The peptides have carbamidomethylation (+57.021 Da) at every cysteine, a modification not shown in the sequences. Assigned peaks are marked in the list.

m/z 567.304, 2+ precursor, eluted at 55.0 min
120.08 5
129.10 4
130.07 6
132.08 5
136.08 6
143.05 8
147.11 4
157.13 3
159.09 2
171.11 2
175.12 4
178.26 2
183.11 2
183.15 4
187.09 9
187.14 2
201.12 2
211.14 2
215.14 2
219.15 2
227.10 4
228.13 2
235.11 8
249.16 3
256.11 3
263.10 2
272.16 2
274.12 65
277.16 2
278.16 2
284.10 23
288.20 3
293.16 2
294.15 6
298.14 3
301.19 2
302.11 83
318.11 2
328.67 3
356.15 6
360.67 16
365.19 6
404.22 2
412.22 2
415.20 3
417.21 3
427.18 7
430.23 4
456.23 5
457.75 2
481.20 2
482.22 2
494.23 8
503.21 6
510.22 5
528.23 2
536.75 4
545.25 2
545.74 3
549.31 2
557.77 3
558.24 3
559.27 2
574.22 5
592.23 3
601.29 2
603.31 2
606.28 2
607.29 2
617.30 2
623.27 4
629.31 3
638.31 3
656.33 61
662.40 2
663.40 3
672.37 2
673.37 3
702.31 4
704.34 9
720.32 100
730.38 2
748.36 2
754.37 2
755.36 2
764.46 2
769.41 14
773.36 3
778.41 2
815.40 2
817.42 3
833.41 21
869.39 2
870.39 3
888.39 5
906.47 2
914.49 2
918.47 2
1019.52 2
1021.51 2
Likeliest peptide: no reliable match

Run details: The biological source of the sample is Moorella thermoacetica ATCC 39073. Sample details: strain: ATCC 39073. Digestion protease: trypsin. Fragment spectra were generated by HCD and measured on Orbitrap Fusion Lumos.